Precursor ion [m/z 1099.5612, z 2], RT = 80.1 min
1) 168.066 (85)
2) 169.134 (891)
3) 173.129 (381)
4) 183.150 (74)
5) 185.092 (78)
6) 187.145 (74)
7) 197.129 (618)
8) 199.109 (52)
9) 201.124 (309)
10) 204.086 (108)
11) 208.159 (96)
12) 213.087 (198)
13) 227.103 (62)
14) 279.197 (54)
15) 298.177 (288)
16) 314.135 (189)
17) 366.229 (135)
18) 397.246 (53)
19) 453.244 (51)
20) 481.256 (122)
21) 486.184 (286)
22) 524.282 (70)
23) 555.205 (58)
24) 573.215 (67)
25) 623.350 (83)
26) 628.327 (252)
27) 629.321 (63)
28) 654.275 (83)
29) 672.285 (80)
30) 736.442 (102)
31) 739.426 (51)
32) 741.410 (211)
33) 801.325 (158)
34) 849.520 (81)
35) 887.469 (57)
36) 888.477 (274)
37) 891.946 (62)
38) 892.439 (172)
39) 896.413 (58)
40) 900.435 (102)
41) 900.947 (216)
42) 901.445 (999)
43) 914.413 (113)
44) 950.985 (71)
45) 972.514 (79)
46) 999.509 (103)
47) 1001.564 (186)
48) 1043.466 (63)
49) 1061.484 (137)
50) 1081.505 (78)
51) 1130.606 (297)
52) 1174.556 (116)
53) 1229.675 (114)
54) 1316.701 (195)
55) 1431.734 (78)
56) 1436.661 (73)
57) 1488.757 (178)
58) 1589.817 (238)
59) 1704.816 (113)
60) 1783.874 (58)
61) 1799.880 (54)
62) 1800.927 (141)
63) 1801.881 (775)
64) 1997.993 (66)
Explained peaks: y2 +GK[Label:2H(4)] at 208.16, y3 +A at 279.20, y4 +S at 366.23, y5 +D at 481.26, y6 +F at 628.33, y7 +I at 741.41, y8 +F at 888.48, y9 +L at 1001.56, y10 +E at 1130.61, y11 +V at 1229.68, y12 +S at 1316.70, y13 +D at 1431.73, y14 +G at 1488.76, y15 +T at 1589.82, y16 +D at 1704.82, y17 +P at 1801.88, y17^2 at 901.45, y18^2 +V at 950.99, y19 +P at 1997.99, y19^2 at 999.51, b2 +TV at 201.12, b3 +P at 298.18, b4 +V at 397.25, y17-H2O at 1783.87, y17-H2O^2 at 892.44, a2 at 173.13, internal-VP-CO at 169.13, internal-PD-CO at 185.09, internal-VP at 197.13, internal-PD at 213.09, internal-PDT at 314.14, internal-PDTGD at 486.18, internal-PDTGDS at 573.22
Top candidate: TVPVPDTGDSVELFIFDSAGK[Label:2H(4)], confident, 99%
Molecular formula: C99H148[2H]4N22O34
Monoisotopic mass: 2197.1092 Da
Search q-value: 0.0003
Precursor neutral mass: 2197.108 Da
Stretches of unproven order: T1-V2, G20-K21

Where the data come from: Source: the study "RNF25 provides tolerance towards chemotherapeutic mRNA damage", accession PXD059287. Sample origin: Homo sapiens. Enzyme: trypsin. Instrument: Q Exactive Plus; fragmentation: HCD.